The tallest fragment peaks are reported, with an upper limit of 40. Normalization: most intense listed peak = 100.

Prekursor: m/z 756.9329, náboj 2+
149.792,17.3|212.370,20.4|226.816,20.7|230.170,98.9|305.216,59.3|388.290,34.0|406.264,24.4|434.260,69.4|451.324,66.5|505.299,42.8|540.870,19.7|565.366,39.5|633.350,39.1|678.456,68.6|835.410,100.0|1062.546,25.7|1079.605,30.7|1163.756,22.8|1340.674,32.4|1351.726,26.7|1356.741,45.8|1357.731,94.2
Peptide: (tmtpro)-EAQSDLNK(tmtpro)
Est. probability: 99%
Mods: a TMTpro tag on the N-terminus and a TMTpro tag on K8
Bond coverage: 6 of 7
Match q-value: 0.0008
Protein match: E3 ubiquitin-protein ligase BRE1A (Rnf20, Q5DTM8)
Residues: 503-510
Taxon: Mus musculus
Observed mass: 1511.851 Da
Order not shown by the fragments: S4-D5
Annotated peaks:
835.41,b5
434.26,b1
678.46,y3
451.32,y1
305.22,cleaved tag
505.30,b2
565.37,y2
633.35,b3
1079.61,y7
1062.55,b7
406.26,a1

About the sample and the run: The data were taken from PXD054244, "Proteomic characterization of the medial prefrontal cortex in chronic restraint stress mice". Sample: Mus musculus. The digestion used trypsin. The mass spectrometer used for acquisition was Orbitrap Fusion Lumos.